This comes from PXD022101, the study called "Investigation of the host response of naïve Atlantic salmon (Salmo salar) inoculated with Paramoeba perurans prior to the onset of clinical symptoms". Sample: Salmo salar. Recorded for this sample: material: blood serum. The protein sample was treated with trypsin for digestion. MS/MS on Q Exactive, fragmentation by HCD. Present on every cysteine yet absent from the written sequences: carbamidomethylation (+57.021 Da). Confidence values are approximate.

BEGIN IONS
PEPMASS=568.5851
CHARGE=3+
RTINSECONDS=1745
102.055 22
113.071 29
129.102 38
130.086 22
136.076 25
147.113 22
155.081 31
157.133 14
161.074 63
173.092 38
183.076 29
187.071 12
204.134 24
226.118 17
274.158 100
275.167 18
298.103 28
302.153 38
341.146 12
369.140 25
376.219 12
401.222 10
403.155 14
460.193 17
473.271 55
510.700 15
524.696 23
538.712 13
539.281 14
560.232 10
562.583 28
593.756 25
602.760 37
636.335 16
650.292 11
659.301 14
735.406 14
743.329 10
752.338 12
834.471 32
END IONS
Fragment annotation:
* 147.11 = y1 +K
* 204.13 = y2 +G
* 376.22 = y4 +TA
* 539.28 = y5 +Y
* 602.76 = y12 2+
* 659.30 = y13 2+ +I
* 752.34 = y15 2+ +DA
* 129.10 = y1-H2O
* 130.09 = y1-NH3
* 593.76 = y12-H2O 2+
* 650.29 = y13-H2O 2+
* 743.33 = y15-H2O 2+
* 183.08 = b2-H2O
* 298.10 = b3-H2O
* 369.14 = b4-H2O
* 102.06 = a1
* 173.09 = a2
* 562.58 = precursor-H2O 3+
* 187.07 = int(AD)
* 136.08 = imm(Y)
Suggested sequence: EADAIAVDGGEVYTAGK plus a calcium ion in place of two protons (+37.947 Da), site not determined
Conf.: 0.90
Precursor neutral mass: 1702.733 Da